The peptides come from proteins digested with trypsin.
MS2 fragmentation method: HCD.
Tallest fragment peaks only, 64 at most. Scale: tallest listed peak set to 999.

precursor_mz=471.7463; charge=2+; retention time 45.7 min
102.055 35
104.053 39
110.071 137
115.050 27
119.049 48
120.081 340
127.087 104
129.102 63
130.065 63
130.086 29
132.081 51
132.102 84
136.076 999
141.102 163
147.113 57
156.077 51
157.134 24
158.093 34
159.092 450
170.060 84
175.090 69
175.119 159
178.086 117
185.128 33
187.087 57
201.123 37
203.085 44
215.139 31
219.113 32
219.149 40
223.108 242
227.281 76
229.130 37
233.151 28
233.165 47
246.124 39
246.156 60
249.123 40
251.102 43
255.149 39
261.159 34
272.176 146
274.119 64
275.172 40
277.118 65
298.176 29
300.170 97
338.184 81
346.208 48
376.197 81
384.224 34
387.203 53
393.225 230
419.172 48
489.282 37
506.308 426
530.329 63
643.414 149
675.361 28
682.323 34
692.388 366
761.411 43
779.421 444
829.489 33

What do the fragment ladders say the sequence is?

Precursor at m/z 471.7463 and 2+, hence neutral mass 941.478 Da.

For the y series, read from the C-terminus and start from water plus a proton (19.018):
y1 175.119: +156.101 = R
y2 246.156: +71.037 = A
y3 393.225: +147.069 = F
y4 506.308: +113.083 = L/I
y5 692.388: +186.080 = W
y6 779.421: +87.033 = S
Delta (MH+ - last y): 163.06 = Y

Answer: the peptide is YSWLFAR, with calculated mass 941.476 Da. The masses do not tell L from I, so that choice is not read from the ladders.

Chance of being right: 0.99
Identified fragments: 120.081 -> F immonium, 136.076 -> Y immonium, 158.093 -> y1-NH3, 159.092 -> W immonium, 175.119 -> y1, 219.113 -> int(FA), 223.108 -> a2, 229.130 -> y2-NH3, 233.165 -> int(LF-CO), 246.124 -> int(SW-CO), 246.156 -> y2, 251.102 -> b2, 261.159 -> int(LF), 272.176 -> int(WL-CO), 274.119 -> int(SW), 300.170 -> int(WL), 338.184 -> y5-NH3 2+, 376.197 -> y3-NH3, 387.203 -> int(SWL), 393.225 -> y3, 419.172 -> b3-H2O, 489.282 -> y4-NH3, 506.308 -> y4, 675.361 -> y5-NH3, 692.388 -> y5, 761.411 -> y6-H2O, 779.421 -> y6